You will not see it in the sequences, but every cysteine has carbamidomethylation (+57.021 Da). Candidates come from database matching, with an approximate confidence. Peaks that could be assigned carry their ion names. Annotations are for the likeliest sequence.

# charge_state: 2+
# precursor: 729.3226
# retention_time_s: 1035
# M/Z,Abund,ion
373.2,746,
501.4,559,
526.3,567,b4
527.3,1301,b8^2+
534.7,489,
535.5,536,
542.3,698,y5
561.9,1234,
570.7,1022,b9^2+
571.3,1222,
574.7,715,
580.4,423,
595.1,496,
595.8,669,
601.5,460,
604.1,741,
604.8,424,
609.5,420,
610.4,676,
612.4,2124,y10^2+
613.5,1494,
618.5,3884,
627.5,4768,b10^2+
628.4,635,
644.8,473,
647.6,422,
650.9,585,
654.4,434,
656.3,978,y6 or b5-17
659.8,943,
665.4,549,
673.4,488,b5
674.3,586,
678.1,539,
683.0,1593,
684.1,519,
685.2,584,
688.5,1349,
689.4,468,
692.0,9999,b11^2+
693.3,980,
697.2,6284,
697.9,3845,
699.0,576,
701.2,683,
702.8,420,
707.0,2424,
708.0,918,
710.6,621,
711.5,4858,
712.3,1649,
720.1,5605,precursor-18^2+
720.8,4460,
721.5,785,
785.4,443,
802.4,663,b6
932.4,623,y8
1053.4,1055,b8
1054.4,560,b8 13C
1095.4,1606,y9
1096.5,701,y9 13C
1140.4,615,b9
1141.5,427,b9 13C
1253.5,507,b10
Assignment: YAKYM(+15.99)ENHSIEG
Confidence in the match: very high, 99%
Alternative assignments: n/a
Mods: oxidation on M5; Formula: C63H92N16O22S; Theoretical neutral mass: 1456.6293 Da; Cleavages seen: 10 of 11; Residues whose order the peaks leave open: Y1-A2

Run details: Recorded for this sample: run type: standard; material: synthetic tryptic peptide pool. The instrument in this experiment was Orbitrap Fusion ETD; ions were fragmented by CID. MS2 resolution: low (0.5 m/z tolerance). The sample consists of synthetic peptides.